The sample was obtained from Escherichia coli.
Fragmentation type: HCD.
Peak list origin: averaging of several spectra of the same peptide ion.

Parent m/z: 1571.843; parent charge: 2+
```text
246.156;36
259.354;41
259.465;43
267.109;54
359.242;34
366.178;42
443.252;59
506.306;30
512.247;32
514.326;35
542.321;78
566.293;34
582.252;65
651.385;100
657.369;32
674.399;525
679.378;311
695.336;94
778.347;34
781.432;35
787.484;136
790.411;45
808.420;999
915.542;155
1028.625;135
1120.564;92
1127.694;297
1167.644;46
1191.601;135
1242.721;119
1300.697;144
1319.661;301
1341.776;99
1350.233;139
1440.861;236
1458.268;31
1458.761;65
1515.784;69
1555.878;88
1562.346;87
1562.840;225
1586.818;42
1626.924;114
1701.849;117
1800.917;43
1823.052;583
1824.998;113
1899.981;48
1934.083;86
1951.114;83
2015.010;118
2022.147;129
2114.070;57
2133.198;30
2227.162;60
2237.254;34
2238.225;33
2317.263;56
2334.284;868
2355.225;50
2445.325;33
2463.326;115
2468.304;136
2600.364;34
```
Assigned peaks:
  246.156 y2
  359.242 y3
  506.306 y4
  674.399 y6
  787.484 y7
  915.542 y8
  1028.625 y9
  1127.694 y10
  1242.721 y11
  1440.861 y13
  1555.878 y14
  1626.924 y15
  1823.052 y17
  2238.225 y21
  1458.761 y27++
  443.252 b4
  542.321 b5
  679.378 b6
  808.420 b7
  1120.564 b10
  1191.601 b11
  657.369 y6-NH3
  1934.083 y18-H2O
  2317.263 y22-H2O
  790.411 b7-H2O
  514.326 a5
  651.385 a6
  1562.840 precursor-H2O++
  267.109 internal HE
  366.178 internal VHE
Proposed peptides:
* IITDVHEPSQAQ[Deamidated]PVADVVDVIQLPAFLAR 75%
* IITDVHEPSQ[Deamidated]AQPVADVVDVIQLPAFLAR 20%
The site of the modification is ambiguous.